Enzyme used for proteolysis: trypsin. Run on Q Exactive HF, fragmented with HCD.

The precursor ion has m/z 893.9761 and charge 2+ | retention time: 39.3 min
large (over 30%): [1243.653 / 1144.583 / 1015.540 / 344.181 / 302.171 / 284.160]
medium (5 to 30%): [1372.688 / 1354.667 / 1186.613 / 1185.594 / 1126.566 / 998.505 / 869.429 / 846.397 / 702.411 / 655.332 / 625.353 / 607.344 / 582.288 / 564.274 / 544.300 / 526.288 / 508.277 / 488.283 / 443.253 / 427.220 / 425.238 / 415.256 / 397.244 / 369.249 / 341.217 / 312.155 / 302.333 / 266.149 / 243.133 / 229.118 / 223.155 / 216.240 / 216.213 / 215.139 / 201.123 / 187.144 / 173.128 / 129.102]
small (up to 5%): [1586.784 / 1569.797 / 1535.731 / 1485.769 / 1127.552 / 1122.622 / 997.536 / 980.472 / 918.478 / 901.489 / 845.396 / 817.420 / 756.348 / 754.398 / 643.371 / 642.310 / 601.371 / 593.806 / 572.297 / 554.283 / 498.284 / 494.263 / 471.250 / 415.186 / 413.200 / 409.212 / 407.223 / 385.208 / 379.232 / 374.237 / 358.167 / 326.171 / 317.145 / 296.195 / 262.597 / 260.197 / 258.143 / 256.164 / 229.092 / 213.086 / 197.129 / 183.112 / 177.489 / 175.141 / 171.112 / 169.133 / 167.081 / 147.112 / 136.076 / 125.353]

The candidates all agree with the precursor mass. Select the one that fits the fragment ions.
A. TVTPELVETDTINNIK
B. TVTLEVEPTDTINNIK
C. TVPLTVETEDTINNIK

B - TVTLEVEPTDTINNIK.

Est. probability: 99%
Explained peaks:
147.112: y_1
260.197: y_2
374.237: y_3
488.283: y_4
601.371: y_5
702.411: y_6
918.478: y_8
1015.540: y_9
508.277: y_9(2+)
1144.583: y_10
1243.653: y_11
1372.688: y_12
1485.769: y_13
201.123: b_2
302.171: b_3
415.256: b_4
544.300: b_5
643.371: b_6
129.102: y_1-18
471.250: y_4-17
997.536: y_9-18
998.505: y_9-17
1126.566: y_10-18
1127.552: y_10-17
564.274: y_10-17(2+)
1354.667: y_12-18
1569.797: y_14-17
183.112: b_2-18
284.160: b_3-18
397.244: b_4-18
526.288: b_5-18
625.353: b_6-18
754.398: b_7-18
173.128: a_2
187.144: internal-TL-28
197.129: internal-TL-18
215.139: internal-TL
229.092: internal-NN
229.118: internal-EV
243.133: internal-LE
326.171: internal-VEP
344.181: internal-TLE
427.220: internal-VEPT
443.253: internal-VTLE
642.310: internal-PTDTIN